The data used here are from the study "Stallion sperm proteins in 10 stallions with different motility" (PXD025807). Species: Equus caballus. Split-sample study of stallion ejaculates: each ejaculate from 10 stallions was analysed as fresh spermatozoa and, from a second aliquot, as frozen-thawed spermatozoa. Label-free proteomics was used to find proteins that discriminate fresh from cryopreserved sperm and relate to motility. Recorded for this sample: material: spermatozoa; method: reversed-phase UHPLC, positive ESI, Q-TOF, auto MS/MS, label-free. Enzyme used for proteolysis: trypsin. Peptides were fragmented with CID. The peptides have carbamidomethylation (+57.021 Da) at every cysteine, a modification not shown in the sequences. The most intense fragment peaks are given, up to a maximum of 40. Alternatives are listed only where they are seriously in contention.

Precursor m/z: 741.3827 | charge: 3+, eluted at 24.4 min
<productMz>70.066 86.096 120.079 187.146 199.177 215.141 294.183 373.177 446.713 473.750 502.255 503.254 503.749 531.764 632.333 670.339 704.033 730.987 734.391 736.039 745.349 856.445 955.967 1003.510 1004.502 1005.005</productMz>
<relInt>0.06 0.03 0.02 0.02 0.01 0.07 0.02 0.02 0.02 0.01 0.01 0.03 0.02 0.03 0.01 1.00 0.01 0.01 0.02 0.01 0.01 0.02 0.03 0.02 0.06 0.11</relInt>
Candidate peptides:
1. ITPPVPCGHFIGPGCLPQFK | 0.90
Modifications: only the fixed ones
Formula: C103H156N26O25S2
Mass error: +3.9 ppm
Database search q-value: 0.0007
Species: Equus caballus
Observed mass: 2221.126 Da
Order taken from the database: I1-T2, P4-H9, F10-I11, P13-Q18, F19-K20
Ion assignments: {"70.066": "Imm-P", "86.096": "Imm-L/I", "120.079": "Imm-F", "187.146": "a2", "215.141": "b2", "294.183": "y2", "473.750": "y8²⁺", "502.255": "y9²⁺", "632.333": "y11²⁺", "955.967": "y17²⁺", "1003.510": "y9", "1004.502": "y18²⁺", "1005.005": "y18²⁺ iso1"}